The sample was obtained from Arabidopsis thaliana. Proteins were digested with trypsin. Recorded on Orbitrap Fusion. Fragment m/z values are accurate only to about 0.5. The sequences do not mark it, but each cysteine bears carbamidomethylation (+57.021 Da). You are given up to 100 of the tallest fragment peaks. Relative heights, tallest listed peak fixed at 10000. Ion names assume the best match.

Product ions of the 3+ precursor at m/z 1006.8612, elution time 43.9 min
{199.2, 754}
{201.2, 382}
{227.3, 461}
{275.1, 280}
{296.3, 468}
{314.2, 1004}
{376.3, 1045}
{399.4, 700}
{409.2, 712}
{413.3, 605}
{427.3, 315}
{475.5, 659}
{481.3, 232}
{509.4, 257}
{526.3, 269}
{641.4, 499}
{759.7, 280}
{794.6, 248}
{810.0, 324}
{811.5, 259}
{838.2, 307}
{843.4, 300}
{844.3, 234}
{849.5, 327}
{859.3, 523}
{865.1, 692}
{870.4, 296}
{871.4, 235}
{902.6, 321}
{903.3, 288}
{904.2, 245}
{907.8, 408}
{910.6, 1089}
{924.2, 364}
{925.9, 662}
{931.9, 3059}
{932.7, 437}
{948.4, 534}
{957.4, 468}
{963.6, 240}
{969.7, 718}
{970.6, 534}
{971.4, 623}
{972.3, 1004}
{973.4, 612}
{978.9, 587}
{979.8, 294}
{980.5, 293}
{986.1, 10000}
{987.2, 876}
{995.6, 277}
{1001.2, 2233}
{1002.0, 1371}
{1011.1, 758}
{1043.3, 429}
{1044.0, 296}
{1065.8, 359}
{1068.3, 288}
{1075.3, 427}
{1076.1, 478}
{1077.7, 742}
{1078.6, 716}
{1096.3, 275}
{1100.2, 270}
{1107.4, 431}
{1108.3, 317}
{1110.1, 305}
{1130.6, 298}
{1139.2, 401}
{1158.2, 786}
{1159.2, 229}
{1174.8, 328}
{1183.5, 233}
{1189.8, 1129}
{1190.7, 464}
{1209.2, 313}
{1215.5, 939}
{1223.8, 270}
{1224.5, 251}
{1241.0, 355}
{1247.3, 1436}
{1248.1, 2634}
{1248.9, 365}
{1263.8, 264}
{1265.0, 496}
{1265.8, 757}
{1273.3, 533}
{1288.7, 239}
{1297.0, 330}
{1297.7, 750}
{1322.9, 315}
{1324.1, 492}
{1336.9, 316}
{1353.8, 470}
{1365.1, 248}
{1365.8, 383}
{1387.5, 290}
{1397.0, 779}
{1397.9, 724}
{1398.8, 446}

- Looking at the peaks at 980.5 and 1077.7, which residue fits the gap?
  Gap 97.2: proline (P), residue mass 97.1.

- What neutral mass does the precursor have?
  By the relation M = (m/z − 1.00728) × 3, M is 3017.562 Da.

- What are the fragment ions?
  275.1 is y3 +GAK | 376.3 is y4 +T | 475.5 is y5 +V | 980.5 is y9 | 1077.7 is y10 +P | 1189.8 is y21(2+) | 1247.3 is y22(2+) +D | 931.9 is y25(3+) +SLV | 227.3 is b2 +LL | 314.2 is b3 +S | 526.3 is b5 +LV | 641.4 is b6 +D | 296.3 is b3-H2O | 1001.2 is precursor-H2O(3+)

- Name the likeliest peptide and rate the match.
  {"LLSLVDTKEVM(ox)RGPEEQPGYWVVTGAK": "very high, 98%"}

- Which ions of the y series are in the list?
  y3, y4, y5, y9, y10, y21, y22 and y25.

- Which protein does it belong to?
  MACPF domain-containing protein NSL1 (NSL1, Q9SGN6), residues 560 to 586; the same sequence is also encoded elsewhere (other genes: 1).

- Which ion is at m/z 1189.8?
  That peak, m/z 1189.8, is y21(2+): the last 21 residues (TKEVMRGPEEQPGYWVVTGAK), charge 2+.

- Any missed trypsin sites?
  Uncut after K8 and R12; total 2.